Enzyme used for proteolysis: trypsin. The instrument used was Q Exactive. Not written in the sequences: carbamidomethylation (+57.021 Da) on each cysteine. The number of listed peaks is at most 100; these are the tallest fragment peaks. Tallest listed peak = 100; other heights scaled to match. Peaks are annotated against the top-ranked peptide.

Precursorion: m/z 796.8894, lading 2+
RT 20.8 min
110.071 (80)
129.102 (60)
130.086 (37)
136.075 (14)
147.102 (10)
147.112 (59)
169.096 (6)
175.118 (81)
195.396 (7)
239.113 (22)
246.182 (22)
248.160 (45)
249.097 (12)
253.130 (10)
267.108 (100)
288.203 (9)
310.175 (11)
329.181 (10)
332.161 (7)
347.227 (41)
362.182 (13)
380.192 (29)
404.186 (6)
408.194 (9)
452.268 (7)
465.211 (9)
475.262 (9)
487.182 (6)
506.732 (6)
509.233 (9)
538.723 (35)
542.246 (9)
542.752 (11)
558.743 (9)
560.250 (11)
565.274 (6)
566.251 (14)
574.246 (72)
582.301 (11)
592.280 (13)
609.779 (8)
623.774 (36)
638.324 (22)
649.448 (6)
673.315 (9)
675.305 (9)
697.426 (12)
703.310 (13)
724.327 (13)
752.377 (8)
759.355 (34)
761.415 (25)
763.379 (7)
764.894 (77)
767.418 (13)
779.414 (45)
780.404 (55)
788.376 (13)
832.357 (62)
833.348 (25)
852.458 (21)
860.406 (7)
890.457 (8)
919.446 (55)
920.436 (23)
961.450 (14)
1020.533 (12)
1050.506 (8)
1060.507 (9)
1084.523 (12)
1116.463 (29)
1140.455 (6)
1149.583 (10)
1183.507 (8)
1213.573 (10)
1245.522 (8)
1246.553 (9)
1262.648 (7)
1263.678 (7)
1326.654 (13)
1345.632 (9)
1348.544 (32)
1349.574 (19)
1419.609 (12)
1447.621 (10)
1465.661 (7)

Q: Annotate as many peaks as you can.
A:
110.071 → immonium H
129.102 → y1-H2O+
130.086 → y1-NH3+
147.112 → y1+
239.113 → a2+
248.160 → y2+
249.097 → b2-H2O+
267.108 → b2+
347.227 → y3+
362.182 → b3-H2O+
380.192 → b3+
465.211 → b8++
509.233 → b4+
538.723 → b9++
566.251 → b5+
574.246 → b10++
623.774 → b11++
673.315 → b12++
697.426 → y7-CH4SO+
703.310 → b6+
761.415 → y7+
788.376 → parent-NH3++
832.357 → b7+
890.457 → y8+
1149.583 → y11-CH4SO+
1213.573 → y11+
1246.553 → b11+
1326.654 → y12+
1345.632 → b12+

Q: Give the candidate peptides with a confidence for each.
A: HEIEGHEPM[Oxidation]AVVTK
Reliability: 99%